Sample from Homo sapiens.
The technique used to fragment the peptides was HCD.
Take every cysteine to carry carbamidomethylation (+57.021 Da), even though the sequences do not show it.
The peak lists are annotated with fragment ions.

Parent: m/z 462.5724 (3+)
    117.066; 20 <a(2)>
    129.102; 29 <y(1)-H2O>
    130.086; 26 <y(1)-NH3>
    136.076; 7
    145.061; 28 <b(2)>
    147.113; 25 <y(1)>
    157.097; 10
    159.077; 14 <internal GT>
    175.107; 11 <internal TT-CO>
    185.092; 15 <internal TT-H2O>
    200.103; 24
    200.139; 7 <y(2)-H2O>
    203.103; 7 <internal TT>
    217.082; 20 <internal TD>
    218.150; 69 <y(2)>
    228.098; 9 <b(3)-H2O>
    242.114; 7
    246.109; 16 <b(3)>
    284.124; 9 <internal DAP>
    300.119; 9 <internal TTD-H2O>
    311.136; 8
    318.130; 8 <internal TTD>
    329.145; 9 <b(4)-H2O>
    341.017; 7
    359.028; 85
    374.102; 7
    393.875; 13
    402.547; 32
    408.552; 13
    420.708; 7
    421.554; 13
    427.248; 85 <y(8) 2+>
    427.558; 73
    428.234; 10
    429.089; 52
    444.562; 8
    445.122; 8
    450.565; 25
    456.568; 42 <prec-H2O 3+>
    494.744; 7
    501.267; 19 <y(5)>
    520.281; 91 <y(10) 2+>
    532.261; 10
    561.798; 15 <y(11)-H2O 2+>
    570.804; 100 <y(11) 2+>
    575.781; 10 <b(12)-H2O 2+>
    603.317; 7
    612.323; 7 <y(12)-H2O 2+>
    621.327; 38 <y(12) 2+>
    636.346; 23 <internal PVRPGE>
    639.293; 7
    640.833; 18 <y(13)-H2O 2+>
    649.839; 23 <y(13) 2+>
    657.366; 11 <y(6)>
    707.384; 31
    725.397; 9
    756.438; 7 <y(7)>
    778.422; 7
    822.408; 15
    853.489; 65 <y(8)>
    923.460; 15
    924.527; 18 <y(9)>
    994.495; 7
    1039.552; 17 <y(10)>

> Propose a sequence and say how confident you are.
#1 SGTTDAPVRPGEAK (99%)

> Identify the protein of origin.
Ret finger protein-like 2 (RFPL2, O75678), residues 365 to 378; the same sequence is also encoded elsewhere (other genes: 1).